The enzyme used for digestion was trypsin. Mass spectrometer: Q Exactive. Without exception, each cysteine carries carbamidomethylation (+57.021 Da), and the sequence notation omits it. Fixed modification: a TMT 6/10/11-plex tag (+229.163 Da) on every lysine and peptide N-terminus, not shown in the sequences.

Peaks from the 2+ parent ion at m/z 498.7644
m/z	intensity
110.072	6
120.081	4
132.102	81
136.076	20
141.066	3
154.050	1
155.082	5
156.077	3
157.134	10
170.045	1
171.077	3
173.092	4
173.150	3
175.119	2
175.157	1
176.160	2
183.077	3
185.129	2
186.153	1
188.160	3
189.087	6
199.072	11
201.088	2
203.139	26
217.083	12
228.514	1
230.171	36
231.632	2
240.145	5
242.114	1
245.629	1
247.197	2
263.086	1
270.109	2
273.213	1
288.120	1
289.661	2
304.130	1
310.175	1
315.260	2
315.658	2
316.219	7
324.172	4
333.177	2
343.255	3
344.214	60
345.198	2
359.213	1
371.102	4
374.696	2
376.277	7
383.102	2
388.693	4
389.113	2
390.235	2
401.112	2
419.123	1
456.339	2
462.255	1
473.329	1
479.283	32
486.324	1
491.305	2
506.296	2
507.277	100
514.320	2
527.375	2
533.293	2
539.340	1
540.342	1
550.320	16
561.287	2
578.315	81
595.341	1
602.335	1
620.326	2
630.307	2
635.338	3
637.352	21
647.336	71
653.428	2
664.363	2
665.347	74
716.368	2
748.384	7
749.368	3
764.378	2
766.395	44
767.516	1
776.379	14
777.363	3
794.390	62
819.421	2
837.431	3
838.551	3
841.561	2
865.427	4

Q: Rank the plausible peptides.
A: NYASEAL
Reliability: 0.98

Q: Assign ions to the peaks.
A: 507.277 [b2], 578.315 [b3], 132.102 [y1], 665.347 [b4], 647.336 [b4-H2O], 794.390 [b5], 344.214 [b1], 766.395 [a5], 230.171 [tag ion], 479.283 [a2], 203.139 [y2], 637.352 [a4], 136.076 [immonium Y], 550.320 [a3], 776.379 [b5-H2O], 217.083 [int(SE)], 199.072 [int(SE-H2O)], 316.219 [a1], 189.087 [int(SE-CO)], 865.427 [b6], 173.092 [int(EA-CO)], 183.077 [int(EA-H2O)], 837.431 [a6], 777.363 [b5-NH3], 270.109 [int(ASE-H2O)], 201.088 [int(EA)], 185.129 [y2-H2O], 561.287 [b3-NH3], 288.120 [int(ASE)]

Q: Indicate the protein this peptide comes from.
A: Elongation factor 1-gamma 2 (TEF4, P36008), residues 14 to 20.

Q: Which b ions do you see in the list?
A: b1, b2, b3, b4, b5 and b6.

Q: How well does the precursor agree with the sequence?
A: The m/z calculates to 498.7636, so the error is +1.6 ppm.